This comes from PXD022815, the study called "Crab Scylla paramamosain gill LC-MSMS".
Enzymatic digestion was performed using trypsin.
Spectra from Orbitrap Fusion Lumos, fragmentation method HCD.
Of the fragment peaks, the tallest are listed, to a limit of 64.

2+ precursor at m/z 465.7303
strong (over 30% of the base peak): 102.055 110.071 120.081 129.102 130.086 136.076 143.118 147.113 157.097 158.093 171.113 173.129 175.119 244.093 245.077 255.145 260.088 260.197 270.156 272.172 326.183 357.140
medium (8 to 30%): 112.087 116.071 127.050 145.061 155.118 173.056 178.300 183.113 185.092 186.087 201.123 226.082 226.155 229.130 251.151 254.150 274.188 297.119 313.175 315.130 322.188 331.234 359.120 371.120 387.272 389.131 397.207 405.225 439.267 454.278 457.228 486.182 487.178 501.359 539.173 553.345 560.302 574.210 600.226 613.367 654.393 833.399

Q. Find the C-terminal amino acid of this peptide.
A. Lysine (K)

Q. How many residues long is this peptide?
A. Residue count: 9.

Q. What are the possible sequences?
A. PSGDENALK (0.99)

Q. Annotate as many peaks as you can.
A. 102.055 is imm(E), 129.102 is y1-H2O, 130.086 is y1-NH3, 147.113 is y1, 157.097 is a2, 185.092 is b2, 260.197 is y2, 331.234 is y3, 357.140 is b4, 486.182 is b5, 600.226 is b6, 833.399 is y8

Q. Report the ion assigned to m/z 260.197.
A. Peak at m/z 260.197, assigned y2: the last 2 residues (LK), charge 1+.

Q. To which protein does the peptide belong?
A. Cathepsin L1-like (O3P69_019055, A0AAW0T869), residues 234 to 242.

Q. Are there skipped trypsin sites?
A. Zero.